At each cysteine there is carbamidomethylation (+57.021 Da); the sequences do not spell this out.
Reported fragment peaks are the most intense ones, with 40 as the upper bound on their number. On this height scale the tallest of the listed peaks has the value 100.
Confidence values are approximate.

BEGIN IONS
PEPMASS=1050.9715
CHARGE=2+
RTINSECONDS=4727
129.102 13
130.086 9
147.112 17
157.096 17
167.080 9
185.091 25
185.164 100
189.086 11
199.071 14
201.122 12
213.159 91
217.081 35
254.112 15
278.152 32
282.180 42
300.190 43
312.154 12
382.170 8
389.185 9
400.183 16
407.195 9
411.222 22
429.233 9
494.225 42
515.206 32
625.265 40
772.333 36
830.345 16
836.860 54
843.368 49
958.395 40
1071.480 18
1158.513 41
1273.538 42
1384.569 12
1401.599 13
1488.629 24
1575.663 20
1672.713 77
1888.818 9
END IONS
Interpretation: VLSEPSSQDSLDAFMSEMK
Assignment confidence: firm, 99%
Competing matches: none
PTMs: none; Elemental formula: C88H141N21O34S2; Mass error: -5.1 ppm; Protein's organism: Mus musculus; Observed mass: 2099.928 Da
Peak assignments: 129.102: y(1)-H2O | 130.086: y(1)-NH3 | 147.112: y(1) | 157.096: int. PS-CO | 167.080: int. PS-H2O | 185.091: int. PS | 185.164: a(2) | 189.086: int. SE-CO | 199.071: int. SE-H2O | 201.122: int. LS | 213.159: b(2) | 217.081: int. SE | 278.152: y(2) | 282.180: b(3)-H2O | 300.190: b(3) | 389.185: y(3)-H2O | 400.183: int. PSSQ | 407.195: y(3) | 411.222: b(4)-H2O | 429.233: b(4) | 494.225: y(4) | 515.206: int. PSSQD | 625.265: y(5) | 772.333: y(6) | 836.860: y(15)^2 | 843.368: y(7) | 958.395: y(8) | 1071.480: y(9) | 1158.513: y(10) | 1273.538: y(11) | 1384.569: y(12)-NH3 | 1401.599: y(12) | 1488.629: y(13) | 1575.663: y(14) | 1672.713: y(15)

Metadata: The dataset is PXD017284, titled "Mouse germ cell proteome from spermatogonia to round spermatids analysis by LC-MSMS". organism=Mus musculus. Experimental condition: material: male germ cells; fraction: fraction 1. The protease used was trypsin. The peptide ions were fragmented by HCD; the mass spectrometer was Q Exactive HF.